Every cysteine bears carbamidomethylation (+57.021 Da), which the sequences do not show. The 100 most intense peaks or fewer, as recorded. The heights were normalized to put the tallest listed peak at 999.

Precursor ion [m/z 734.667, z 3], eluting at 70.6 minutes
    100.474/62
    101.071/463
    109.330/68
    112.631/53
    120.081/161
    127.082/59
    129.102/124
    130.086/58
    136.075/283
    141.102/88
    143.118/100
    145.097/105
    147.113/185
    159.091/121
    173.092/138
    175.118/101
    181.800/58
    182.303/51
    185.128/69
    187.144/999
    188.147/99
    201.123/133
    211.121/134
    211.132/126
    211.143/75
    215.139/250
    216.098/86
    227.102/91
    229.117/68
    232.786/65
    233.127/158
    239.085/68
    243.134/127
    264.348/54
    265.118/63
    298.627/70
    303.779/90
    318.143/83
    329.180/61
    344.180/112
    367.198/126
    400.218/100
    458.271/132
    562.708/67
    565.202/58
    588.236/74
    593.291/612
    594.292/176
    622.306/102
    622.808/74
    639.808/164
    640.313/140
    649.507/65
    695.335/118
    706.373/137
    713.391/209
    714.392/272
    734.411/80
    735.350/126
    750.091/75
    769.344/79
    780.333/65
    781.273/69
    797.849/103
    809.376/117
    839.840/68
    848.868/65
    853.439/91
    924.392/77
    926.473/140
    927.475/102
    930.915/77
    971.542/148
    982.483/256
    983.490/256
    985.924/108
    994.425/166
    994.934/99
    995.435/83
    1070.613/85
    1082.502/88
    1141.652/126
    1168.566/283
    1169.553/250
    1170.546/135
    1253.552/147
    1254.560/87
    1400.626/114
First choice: TLEYTGHFGGGCINEGQSFK
How sure: almost certain
PTMs: only the fixed ones | Calculated mass: 2200.9848 Da | Explained intensity: 34% | Backbone bonds with an ion: 10 of 19 | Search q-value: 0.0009 | From protein: protein-ribulosamine 3-kinase (LOC116288769, A0A6P8H884) | Measured neutral mass: 2200.979 Da | Order not shown by the fragments: T1-L2, Y4-T5, C12-I13, E15-F19
Annotation:
101.071	imm Q
120.081	imm F
129.102	y1-H2O
130.086	y1-NH3
136.075	imm Y
147.113	y1
187.144	a2
188.147	a2 iso1
215.139	b2
344.180	b3
695.335	y6
769.344	y14(2+)
797.849	y15(2+)
809.376	y7
985.924	y18-NH3(2+)
994.425	y18(2+)
994.934	y18(2+) iso1
995.435	y18(2+) iso2
1082.502	y9
1253.552	y12
1254.560	y12 iso1
1400.626	y13

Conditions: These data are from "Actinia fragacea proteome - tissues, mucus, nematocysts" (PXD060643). The sample material stems from Actinia fragacea. Sample conditions: material: nematocysts; extract: SDT buffer protein extract, trypsin digest. The digesting enzyme was trypsin. Analysis was carried out on Q Exactive HF.